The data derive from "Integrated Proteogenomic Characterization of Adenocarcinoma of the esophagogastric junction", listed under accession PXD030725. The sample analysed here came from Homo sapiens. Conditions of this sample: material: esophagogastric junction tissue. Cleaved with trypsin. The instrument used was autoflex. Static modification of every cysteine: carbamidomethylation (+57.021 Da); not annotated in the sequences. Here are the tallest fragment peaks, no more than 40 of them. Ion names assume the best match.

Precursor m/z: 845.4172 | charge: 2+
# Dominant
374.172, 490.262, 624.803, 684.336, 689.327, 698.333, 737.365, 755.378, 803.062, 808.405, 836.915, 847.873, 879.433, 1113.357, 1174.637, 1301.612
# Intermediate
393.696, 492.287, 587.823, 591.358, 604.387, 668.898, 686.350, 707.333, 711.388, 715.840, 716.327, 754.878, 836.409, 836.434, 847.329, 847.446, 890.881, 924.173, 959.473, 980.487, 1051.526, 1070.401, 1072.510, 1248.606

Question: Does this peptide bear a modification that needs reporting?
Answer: No.

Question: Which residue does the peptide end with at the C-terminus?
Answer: Tyrosine (Y).

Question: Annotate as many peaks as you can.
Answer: 698.333 = b11^2, 1301.612 = y10, 624.803 = b10^2, 490.262 = b4, 689.327 = b11-18^2, 836.915 = precursor-17^2, 1072.510 = y8, 836.409 = precursor-18^2, 716.327 = b6-17, 686.350 = y5, 754.878 = b12^2, 1248.606 = b10

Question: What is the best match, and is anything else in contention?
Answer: FLQTQDDRPFFLY - 99%

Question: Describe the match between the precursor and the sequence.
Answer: theoretical_mz=845.4172; error=0.0 ppm.

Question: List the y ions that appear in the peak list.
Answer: y5, y8 and y10.